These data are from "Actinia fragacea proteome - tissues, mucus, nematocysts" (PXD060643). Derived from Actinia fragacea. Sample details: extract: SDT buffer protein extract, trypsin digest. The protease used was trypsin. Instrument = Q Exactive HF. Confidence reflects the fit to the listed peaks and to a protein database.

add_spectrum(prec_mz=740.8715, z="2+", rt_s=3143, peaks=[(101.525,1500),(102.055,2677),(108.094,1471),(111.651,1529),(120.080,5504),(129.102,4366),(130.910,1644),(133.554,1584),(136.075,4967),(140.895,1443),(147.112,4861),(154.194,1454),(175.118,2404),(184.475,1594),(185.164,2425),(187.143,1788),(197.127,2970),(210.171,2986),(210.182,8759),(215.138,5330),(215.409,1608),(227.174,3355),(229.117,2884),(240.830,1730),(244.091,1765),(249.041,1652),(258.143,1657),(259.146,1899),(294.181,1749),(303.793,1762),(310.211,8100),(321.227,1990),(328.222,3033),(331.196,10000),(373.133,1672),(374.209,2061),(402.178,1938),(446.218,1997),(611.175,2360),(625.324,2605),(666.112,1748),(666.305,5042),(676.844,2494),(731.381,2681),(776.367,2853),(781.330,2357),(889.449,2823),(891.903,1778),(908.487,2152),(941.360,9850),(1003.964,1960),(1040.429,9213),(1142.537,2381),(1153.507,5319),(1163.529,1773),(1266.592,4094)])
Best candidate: ITLLVC[+57.0215]DGYDPSK
Conf.: 99%
Mods: carbamidomethylation on C6
Elemental formula: C65H105N15O22S
Theoretical neutral mass: 1479.7279 Da
Cleavages seen: 9 of 12
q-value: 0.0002
From protein: Protein scribble homolog (LOC116293185, A0A6P8HJ82)
Neutral mass: 1479.728 Da
Order not shown by the fragments: I1-T2, G8-Y9, P11-S12
Peak labels:
ion	m/z
y1-H2O	129.102
imm(Y)	136.075
y1	147.112
a2	187.143
b2-H2O	197.127
b2	215.138
LL internal	227.174
b3-H2O	310.211
b3	328.222
y3	331.196
y4	446.218
y6	666.305
y7	781.330
y8	941.360
y9	1040.429
y10	1153.507
y11	1266.592